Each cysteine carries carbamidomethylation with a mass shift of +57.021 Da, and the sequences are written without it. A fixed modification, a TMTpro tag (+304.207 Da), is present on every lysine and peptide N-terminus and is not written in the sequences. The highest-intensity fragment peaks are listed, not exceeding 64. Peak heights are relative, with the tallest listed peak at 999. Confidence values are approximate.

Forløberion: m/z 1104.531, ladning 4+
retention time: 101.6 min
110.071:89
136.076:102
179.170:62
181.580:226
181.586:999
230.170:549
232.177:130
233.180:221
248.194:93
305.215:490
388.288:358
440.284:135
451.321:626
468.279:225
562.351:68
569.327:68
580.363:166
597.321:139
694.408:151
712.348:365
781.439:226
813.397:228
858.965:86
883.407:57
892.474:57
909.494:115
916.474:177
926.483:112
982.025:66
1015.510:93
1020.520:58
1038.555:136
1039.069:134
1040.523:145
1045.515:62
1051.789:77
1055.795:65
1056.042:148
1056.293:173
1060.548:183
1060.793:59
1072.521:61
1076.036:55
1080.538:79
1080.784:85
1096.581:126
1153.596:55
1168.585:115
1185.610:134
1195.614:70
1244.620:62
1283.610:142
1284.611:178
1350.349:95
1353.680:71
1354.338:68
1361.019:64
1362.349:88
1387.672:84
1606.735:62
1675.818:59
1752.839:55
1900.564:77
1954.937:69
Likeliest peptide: YEDTINQDKDT(+79.97)DDIS(+79.97)FKEFEQSNEK
Assignment confidence: almost certain, 99%
Modified residues: phosphorylation on T11 and phosphorylation on S15 | Calculated monoisotopic mass: 4414.0925 Da | Matched intensity: 43% | Observed mass: 4414.095 Da | Order not shown by the fragments: K9-E18, F19-E20
Peaks accounted for: 451.32 is y1; 305.22 is tag ion; 712.35 is b3; 813.40 is b4; 781.44 is y4; 468.28 is b1; 1284.61 is b8 M+1; 580.36 is y2; 694.41 is y3; 1040.52 is b6; 1283.61 is b8; 597.32 is b2; 440.28 is a1; 1185.61 is y7; 1168.59 is b7; 909.49 is y5; 926.48 is b5; 136.08 is Y immonium; 562.35 is y2-H2O; 569.33 is a2; 982.03 is y11-H3PO4 2+; 1072.52 is b13-H3PO4 2+; 892.47 is y5-NH3; 1153.60 is y14-H3PO4 2+

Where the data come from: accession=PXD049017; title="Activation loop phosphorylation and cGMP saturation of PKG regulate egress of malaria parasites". In terms of species, the sample is from Plasmodium falciparum 3D7. The sample: strain: 3D7; material: schizonts; treatment: compound 2 for 2 h then washout for 15 min; extract: phosphopeptides (SMOAC TiO2 and Fe-NTA), high pH reversed-phase fraction; tmt mix: PKG-GFP control, pkg T695A and pkg T695E lines (rapamycin treated), 3 biological x 2 technical replicates; fraction: 4. Protease: trypsin. MS instrument: Orbitrap Eclipse | fragmentation: HCD.